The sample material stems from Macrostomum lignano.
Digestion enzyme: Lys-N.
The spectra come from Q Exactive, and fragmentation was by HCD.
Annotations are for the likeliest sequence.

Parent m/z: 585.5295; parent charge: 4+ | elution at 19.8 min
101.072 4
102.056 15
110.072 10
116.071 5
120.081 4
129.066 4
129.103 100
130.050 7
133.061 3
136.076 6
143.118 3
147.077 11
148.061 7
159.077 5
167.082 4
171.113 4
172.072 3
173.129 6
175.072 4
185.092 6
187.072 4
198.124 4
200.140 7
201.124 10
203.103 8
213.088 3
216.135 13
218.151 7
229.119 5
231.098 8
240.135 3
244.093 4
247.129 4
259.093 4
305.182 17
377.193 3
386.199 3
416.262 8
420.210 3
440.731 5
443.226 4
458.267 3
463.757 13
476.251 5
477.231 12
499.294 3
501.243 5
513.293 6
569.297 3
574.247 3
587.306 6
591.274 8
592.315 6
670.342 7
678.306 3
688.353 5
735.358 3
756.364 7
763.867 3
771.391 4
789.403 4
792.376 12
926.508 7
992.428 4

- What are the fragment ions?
  y2 +KA (218.15), y3 +S (305.18), y4 +D (420.21), y5 +G (477.23), y6 +N (591.27), y7 +S (678.31), y11 (992.43), b4 (458.27), b5 +E (587.31), b6 +T (688.35), b7 +T (789.40), y2-H2O (200.14), y2-NH3 (201.12), y6-NH3 (574.25), b5-H2O (569.30), b6-H2O (670.34), b7-H2O (771.39), b7-H2O 2+ (386.20), b9-H2O 2+ (501.24), internal AGD (244.09), imm. E (102.06)

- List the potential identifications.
  1. KTVEETTTEEAKAGDASNGDSKA - very high, 99%

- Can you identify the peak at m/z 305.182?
  The peak at m/z 305.182 is assigned to y3, which represents the last 3 residues (SKA), charge 1+.

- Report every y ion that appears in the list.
  y2, y3, y4, y5, y6, y7 and y11.